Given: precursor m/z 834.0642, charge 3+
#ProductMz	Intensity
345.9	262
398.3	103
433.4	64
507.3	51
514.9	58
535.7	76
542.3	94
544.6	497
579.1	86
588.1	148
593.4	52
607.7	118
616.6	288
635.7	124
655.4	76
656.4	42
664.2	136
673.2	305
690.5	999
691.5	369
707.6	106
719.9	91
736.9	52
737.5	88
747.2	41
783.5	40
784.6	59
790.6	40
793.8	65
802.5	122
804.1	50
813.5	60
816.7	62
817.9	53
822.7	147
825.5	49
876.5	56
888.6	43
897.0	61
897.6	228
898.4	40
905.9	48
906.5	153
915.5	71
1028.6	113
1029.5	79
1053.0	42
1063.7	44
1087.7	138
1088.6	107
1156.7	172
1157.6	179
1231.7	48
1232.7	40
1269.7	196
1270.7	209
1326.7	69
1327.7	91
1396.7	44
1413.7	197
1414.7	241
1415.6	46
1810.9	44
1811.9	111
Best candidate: NPGQTC[Carbamidomethyl]EQLQLGSPNGEPC[Carbamidomethyl]GK[TMT6plex]
Match probability: 99%
Modifications: carbamidomethylation on C6, carbamidomethylation on C19 and a TMT 6/10/11-plex tag on K21
Chemical formula: C99[13C]4H167N30[15N]O37S2
Monoisotopic mass: 2499.1685 Da
Error: +0.9 ppm
Precursor neutral mass: 2499.171 Da
Peak labels: 690.5 (y4) | 544.6 (y8(2+)) | 691.5 (y4 isotope) | 673.2 (y11(2+)) | 616.6 (y10(2+)) | 345.9 (y4(2+)) | 1413.7 (b13) | 1269.7 (b11) | 1157.6 (y9-NH3) | 1156.7 (b10) | 588.1 (y9(2+)) | 1087.7 (y8) | 664.2 (b12(2+) or y11-H2O(2+)) | 635.7 (b11(2+)) | 802.5 (y5-NH3) | 1028.6 (b9) | 1088.6 (y8 isotope) | 707.6 (b13(2+)) | 579.1 (b10(2+)) | 1029.5 (b9 isotope) | 915.5 (b8) | 1326.7 (b12) | 793.8 (y13(2+)) | 433.4 (y2) | 897.0 (b17-H2O(2+)) | 784.6 (y13-H2O(2+)) | 876.5 (y6) | 593.4 (y3) | 736.9 (y12(2+)) | 804.1 (b15-H2O(2+)) | 905.9 (b17(2+)) | 1231.7 (y10) | 1810.9 (b17) | 1396.7 (b13-NH3) | 747.2 (b14-H2O(2+)) | 1232.7 (y10 isotope)

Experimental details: Sample species: Homo sapiens. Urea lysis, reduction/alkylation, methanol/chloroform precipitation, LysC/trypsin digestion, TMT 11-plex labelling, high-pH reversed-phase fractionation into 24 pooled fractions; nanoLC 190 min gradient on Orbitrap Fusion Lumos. The digestion used trypsin. MS instrument: Orbitrap Fusion Lumos | fragmentation: CID. Fragment tolerance: 0.5 m/z.